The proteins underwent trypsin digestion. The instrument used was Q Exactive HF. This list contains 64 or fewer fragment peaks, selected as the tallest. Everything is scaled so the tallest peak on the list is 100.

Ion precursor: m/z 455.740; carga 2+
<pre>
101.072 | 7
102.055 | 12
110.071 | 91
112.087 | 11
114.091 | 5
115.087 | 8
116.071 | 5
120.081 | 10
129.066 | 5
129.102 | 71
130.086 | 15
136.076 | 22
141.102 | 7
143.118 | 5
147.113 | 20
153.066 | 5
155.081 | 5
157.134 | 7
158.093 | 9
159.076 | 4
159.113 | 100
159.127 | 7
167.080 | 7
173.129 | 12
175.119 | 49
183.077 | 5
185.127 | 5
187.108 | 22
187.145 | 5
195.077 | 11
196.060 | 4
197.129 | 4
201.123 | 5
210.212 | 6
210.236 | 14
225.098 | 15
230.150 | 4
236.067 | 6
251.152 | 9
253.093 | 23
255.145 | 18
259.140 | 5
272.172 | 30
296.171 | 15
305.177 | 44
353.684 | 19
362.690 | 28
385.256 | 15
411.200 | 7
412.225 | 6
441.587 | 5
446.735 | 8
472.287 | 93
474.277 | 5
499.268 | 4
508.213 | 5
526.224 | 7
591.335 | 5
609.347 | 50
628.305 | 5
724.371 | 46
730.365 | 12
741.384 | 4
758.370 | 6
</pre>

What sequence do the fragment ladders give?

Precursor at m/z 455.740 and 2+, hence neutral mass 909.465 Da.

Series: y; read from: C-terminus; start: water plus a proton (19.018):
y1 175.119: +156.101 = R
y2 272.172: +97.053 = P
y3 385.256: +113.084 = L/I
y4 472.287: +87.031 = S
y5 609.347: +137.060 = H
y6 724.371: +115.024 = D
Spacing between the final y ion and MH+: 186.10 = a gap that may be S + V (this step gives no order)

b series, reading in from the N-terminus, initial value a proton (1.007):
b2 187.108: +186.101 = a gap that may be S + V (this step gives no order)
b? 526.224: +339.116 = a gap of unknown composition
Delta mass, final b ion to full peptide (MH+ minus water): 366.24 = a gap of unknown composition

What the steps support is [gap 186.101]DHSLPR; they leave the rest open. Leu and Ile weigh the same, so both are written L.

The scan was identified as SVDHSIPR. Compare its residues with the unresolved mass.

SV accounts for the 186.101 gap (calc. 186.100).
The peptide's calculated mass is 909.467 Da.

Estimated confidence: almost certain, 99%
Ions assigned:
159.113  a2
472.287  y4
110.071  imm. H
609.347  y5
175.119  y1
724.371  y6
305.177  y5++
272.172  y2
362.690  y6++
253.093  int. DH
187.108  b2
353.684  y6-H2O++
255.145  y2-NH3
385.256  y3
225.098  int. HS
296.171  y5-H2O++
173.129  int. SI-CO
112.087  imm. R-NH3
158.093  y1-NH3
446.735  prec-H2O++
526.224  b5
412.225  y7++
508.213  b5-H2O
591.335  y5-H2O
201.123  int. SI